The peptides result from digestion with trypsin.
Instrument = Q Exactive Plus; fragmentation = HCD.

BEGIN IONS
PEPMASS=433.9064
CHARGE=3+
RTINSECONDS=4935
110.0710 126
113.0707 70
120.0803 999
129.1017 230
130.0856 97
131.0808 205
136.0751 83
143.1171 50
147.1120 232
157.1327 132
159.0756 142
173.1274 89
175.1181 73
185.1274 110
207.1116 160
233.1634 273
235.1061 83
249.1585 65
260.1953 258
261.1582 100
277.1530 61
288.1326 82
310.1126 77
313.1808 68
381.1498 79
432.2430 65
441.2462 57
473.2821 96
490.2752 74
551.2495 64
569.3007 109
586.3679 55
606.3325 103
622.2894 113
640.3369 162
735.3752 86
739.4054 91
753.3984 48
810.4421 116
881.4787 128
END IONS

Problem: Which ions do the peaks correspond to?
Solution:
| m/z | ion |
|---|---|
| 147.1120 | y1 +K |
| 260.1953 | y2 +I |
| 432.2430 | y4 +GD |
| 569.3007 | y5 +H |
| 640.3369 | y6 +A |
| 739.4054 | y7 +V |
| 810.4421 | y8 +A |
| 881.4787 | y9 +A |
| 441.2462 | y9++ |
| 159.0756 | b2 +AS |
| 129.1017 | y1-H2O |
| 130.0856 | y1-NH3 |
| 288.1326 | b3-H2O |
| 131.0808 | a2 |
| 157.1327 | int(LA-CO) |
| 185.1274 | int(LA) |
| 207.1116 | int(SF-CO) |
| 233.1634 | int(FL-CO) |
| 235.1061 | int(SF) |
| 261.1582 | int(FL) |
| 310.1126 | int(HGD) |
| 381.1498 | int(AHGD) |
| 110.0710 | H immonium |
| 120.0803 | F immonium |

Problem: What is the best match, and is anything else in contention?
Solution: ASFLAAVAHGDIK
Confidence: confident, 99%

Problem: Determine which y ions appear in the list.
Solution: y1, y2, y4, y5, y6, y7, y8 and y9.

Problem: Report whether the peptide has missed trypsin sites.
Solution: There are none.